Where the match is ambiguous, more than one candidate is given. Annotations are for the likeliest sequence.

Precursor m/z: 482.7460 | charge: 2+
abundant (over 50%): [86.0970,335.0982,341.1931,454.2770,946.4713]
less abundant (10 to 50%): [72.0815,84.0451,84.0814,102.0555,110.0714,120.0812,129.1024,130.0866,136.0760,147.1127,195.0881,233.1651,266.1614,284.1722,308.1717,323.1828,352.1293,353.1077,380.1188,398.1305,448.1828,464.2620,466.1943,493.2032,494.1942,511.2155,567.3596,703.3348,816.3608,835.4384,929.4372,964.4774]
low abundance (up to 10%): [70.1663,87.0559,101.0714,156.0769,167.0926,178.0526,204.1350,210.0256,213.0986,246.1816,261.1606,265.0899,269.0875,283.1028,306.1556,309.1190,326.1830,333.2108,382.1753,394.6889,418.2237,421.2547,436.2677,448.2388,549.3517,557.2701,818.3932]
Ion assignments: y1+ (147.1127) | y2+ (284.1722) | y3+ (341.1931) | y4+ (454.2770) | y5+ (567.3596) | y8+ (835.4384) | y8++ (418.2237) | b4+ (398.1305) | b5+ (511.2155) | y1-H2O+ (129.1024) | y1-NH3+ (130.0866) | y2-H2O+ (266.1614) | y3-H2O+ (323.1828) | y4-H2O+ (436.2677) | b4-H2O+ (380.1188) | b5-H2O+ (493.2032) | b5-NH3+ (494.1942) | a1+ (102.0555) | GH-CO internal (167.0926) | GH internal (195.0881) | D[Dehydrated]GN internal (269.0875) | LGH internal (308.1717) | ILGH internal (421.2547) | imm(E-H2O) (84.0451) | imm(K-NH3) (84.0814) | imm(L/I) (86.0970) | imm(N) (87.0559) | imm(H) (110.0714)
Peptide candidates:
  ED[Dehydrated]GNILGHK (confidence 85%)
Mods: dehydration on D2; Elemental formula: C41H65N13O14; Monoisotopic mass: 963.4774 Da; Precursor error: +0.1 ppm; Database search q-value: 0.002; Source protein: Green fluorescent protein (GFP, P42212); Measured neutral mass: 963.477 Da; Order not shown by the fragments: D2-N4

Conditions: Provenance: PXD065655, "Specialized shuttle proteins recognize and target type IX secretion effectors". Source species: Flavobacterium johnsoniae. The sample: strain: CJ1827 (streptomycin-resistant derivative of ATCC 17061); material: cell lysate; medium: Casitone Yeast Extract (CYE); extract: anti-GFP co-immunoprecipitation after DSSO cross-linking. Proteins were proteolysed with trypsin. Measured on Q Exactive Plus. These are deconvoluted peaks, so an ion of higher charge, the precursor included, can appear at its 1+ m/z.